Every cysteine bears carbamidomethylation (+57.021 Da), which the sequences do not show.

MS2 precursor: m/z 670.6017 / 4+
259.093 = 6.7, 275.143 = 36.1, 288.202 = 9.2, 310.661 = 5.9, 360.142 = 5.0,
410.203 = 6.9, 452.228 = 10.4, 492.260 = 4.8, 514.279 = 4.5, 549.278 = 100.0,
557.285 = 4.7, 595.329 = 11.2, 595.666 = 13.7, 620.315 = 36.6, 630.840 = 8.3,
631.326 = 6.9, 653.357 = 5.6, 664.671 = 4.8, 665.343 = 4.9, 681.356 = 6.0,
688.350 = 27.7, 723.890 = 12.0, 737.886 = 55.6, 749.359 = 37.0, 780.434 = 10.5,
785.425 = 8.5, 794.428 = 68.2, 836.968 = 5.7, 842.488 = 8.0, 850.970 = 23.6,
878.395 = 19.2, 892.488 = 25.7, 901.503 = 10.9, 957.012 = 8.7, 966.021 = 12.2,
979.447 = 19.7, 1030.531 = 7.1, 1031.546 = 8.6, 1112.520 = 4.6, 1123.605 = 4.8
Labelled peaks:
m/z 549.278: y4+
m/z 794.428: b15++
m/z 737.886: b14++
m/z 749.359: y6+
m/z 620.315: y5+
m/z 275.143: y4++
m/z 688.350: b13++
m/z 892.488: b17-H2O++
m/z 850.970: b16++
m/z 979.447: y8+
m/z 878.395: y7+
m/z 966.021: b18++
m/z 452.228: y3+
m/z 957.012: b18-H2O++
m/z 785.425: b15-H2O++
m/z 630.840: b12++
m/z 1030.531: b19++
m/z 259.093: internal EE
m/z 310.661: y5++
m/z 360.142: internal TEE
m/z 1123.605: b11+
m/z 492.260: b14+++
Peptide candidates:
- ITSAGLKESHVHDVIITEEAPNYR (0.90)
Chemical formula: C117H187N33O39 | Monoisotopic mass: 2678.3664 Da | Precursor error: +4.2 ppm | Intensity explained: 79% | Bond coverage: 11 of 23 | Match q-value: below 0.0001 | Organism: Myxococcus xanthus | Order not shown by the fragments: I1-V11, N22-R24

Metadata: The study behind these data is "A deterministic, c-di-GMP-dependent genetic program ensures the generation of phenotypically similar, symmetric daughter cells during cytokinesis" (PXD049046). The sample material stems from Myxococcus xanthus. Experimental condition: material: cells; treatment: biotin 100 µM and cephalexin 35 µg/ml; time: 4 h; medium: 1% CTT liquid medium; extract: streptavidin enrichment of biotinylated proteins, on-bead tryptic digest. Proteolysis: trypsin. Spectra from Orbitrap Exploris 480, fragmentation method HCD.